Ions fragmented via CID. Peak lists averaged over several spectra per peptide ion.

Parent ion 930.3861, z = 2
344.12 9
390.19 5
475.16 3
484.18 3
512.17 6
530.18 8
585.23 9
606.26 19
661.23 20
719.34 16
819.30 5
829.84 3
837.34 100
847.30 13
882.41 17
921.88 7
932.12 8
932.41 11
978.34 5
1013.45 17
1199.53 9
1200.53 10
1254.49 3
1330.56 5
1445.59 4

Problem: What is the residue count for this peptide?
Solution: 15 amino acid residues.

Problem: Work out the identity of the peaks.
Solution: {"344.12": "int. PMD", "390.19": "y3", "475.16": "int. PMDM", "512.17": "b5-H2O", "530.18": "b5", "606.26": "y5", "661.23": "b6", "719.34": "y6", "819.30": "a7", "837.34": "y13++", "847.30": "b7", "882.41": "y7", "978.34": "b8", "1013.45": "y8", "1199.53": "y9", "1200.53": "y9 13C", "1254.49": "b10", "1330.56": "y10", "1445.59": "y11"}

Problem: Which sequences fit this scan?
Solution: GEPMDMWMYLSENEK
Estimated probability: 99%

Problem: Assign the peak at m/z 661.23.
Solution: The peak at m/z 661.23 is the ion b6, which here means the first 6 residues (GEPMDM), charge 1+.

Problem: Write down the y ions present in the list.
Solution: y3, y5, y6, y7, y8, y9, y10, y11 and y13.